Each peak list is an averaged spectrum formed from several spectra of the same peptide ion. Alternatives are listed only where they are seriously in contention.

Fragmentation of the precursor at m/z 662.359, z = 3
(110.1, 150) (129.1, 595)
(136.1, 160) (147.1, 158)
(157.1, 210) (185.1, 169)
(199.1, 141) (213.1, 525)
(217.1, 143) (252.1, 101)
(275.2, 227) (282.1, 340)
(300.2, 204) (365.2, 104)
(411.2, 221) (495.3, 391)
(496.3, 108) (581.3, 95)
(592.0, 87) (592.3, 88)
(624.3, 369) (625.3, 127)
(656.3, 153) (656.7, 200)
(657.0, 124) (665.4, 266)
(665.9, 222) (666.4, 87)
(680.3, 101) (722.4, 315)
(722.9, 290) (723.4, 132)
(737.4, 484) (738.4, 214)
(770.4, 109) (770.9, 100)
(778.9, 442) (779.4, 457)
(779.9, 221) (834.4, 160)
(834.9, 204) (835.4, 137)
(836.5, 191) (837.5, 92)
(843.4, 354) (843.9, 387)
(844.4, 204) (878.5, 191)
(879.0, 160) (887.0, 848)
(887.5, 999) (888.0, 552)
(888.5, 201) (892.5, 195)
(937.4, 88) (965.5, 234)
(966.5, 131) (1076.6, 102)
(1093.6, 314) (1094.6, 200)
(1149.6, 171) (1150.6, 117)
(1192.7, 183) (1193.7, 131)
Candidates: {"LVSEFPYIEAEVKYGIK": 0.98}
Share of listed intensity explained: 31% | Bond coverage: 5 of 16 | Stretches of unproven order: L1-V2, F5-P6, Y7-I16
What each peak is: 147.1 y1+, 657.0 y11++, 778.9 y13++, 843.4 y14++, 887.0 y15++, 592.0 y15+++, 213.1 b2+, 300.2 b3+, 129.1 y1-H2O+, 282.1 b3-H2O+, 411.2 b4-H2O+, 680.3 b12-H2O++, 185.1 a2+, 836.5 y7+ or b7+, 1149.6 b10+ or y10+, 136.1 immonium Y

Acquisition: Biological source: Homo sapiens. The spectra were recorded with HCD fragmentation. MS2 resolution: low (0.5 m/z tolerance).